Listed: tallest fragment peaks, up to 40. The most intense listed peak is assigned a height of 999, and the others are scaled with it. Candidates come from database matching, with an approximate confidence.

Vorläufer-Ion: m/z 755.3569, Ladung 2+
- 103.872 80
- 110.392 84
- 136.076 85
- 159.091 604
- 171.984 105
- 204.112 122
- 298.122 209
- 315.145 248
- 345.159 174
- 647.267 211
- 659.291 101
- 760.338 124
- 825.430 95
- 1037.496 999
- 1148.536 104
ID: SAWQPDSFEAIMK (prob. 0.90)
Modified residues: none
Matched intensity: 73%
Cleavages seen: 3 of 12
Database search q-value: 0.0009
From protein: Triosephosphate isomerase (CPZ25_014530, A0A4P9CCL6)
Species: Eubacterium maltosivorans
Observed mass: 1508.699 Da
Order not fixed by the main ion series: S1-W3, P5-D6, S7-K13
Annotated peaks:
- 103.872 80 [unassigned]
- 110.392 84 [unassigned]
- 136.076 85 [unassigned]
- 159.091 604 [immonium W]
- 171.984 105 [unassigned]
- 204.112 122 [unassigned]
- 298.122 209 [unassigned]
- 315.145 248 [int WQ]
- 345.159 174 [b3]
- 647.267 211 [int PDSFEA]
- 659.291 101 [unassigned]
- 760.338 124 [unassigned]
- 825.430 95 [y7]
- 1037.496 999 [y9]
- 1148.536 104 [y10-NH3]

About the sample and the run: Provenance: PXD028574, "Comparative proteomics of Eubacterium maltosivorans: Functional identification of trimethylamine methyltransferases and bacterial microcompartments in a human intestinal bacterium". organism=Eubacterium maltosivorans. Proteolysis: trypsin. MS2 spectra: HCD, acquired on Orbitrap Exploris 480.